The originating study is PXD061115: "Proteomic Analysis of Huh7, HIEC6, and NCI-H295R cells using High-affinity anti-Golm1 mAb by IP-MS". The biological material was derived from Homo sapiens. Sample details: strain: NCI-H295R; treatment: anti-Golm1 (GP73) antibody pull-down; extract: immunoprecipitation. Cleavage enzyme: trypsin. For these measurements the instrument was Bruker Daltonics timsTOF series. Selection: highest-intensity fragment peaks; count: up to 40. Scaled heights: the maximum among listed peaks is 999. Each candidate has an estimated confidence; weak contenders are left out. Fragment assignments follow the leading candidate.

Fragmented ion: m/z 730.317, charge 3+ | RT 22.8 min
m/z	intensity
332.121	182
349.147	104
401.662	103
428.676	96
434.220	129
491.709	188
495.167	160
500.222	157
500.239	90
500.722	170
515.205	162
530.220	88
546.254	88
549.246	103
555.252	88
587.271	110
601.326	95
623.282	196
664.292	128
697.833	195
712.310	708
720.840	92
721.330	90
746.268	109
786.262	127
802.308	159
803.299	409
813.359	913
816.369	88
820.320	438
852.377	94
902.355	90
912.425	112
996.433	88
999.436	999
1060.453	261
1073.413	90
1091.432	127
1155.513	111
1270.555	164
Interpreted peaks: 434.22 = y_4; 549.25 = y_5; 712.31 = y_6; 813.36 = y_7; 999.44 = y_8; 500.22 = y_8^2+; 1155.51 = y_10; 1270.56 = y_11; 349.15 = b_2; 820.32 = b_7; 1091.43 = b_10; 491.71 = y_8-17^2+; 332.12 = b_2-17; 746.27 = b_6-17; 802.31 = b_7-18; 803.30 = b_7-17; 902.36 = b_8-17; 1073.41 = b_10-18; 495.17 = internal-TYDD; 500.72 = y_8^2+ iso1
Interpretation: [+57.0215]-QYANDNGVDGVWTYDDATK, probability 0.65
Measured neutral mass: 2187.929 Da